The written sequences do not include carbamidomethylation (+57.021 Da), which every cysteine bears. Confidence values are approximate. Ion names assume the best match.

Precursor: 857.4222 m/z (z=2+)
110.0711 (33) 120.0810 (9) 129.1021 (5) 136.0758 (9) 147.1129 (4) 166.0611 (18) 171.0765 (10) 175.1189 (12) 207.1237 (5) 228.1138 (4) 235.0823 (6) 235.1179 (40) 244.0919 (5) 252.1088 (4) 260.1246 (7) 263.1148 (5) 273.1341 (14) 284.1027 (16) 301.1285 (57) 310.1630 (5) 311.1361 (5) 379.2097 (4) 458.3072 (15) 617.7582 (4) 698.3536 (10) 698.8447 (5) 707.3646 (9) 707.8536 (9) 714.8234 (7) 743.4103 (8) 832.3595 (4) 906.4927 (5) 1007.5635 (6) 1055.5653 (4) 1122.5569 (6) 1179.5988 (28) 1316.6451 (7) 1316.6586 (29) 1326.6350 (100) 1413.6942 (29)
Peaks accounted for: 110.0711 (H immonium); 136.0758 (Y immonium); 175.1189 (y1); 207.1237 (internal HP-CO); 235.1179 (internal HP); 273.1341 (a2); 301.1285 (b2); 458.3072 (y4); 698.3536 (y13-H2O++); 698.8447 (y13-NH3++); 707.3646 (y13++); 906.4927 (y8); 1007.5635 (y9); 1122.5569 (y10); 1179.5988 (y11); 1316.6586 (y12); 1413.6942 (y13)
Top hit: YHPHGDTAVYDAIVR
Match probability: 99%
Molecular formula: C77H112N22O23; Share of listed intensity explained: 55%; Bond coverage: 8 of 14; Observed mass: 1712.830 Da

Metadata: Enzyme used for proteolysis: trypsin. For these measurements the instrument was Q Exactive. The software merged each recognised isotope cluster into one peak at charge 1.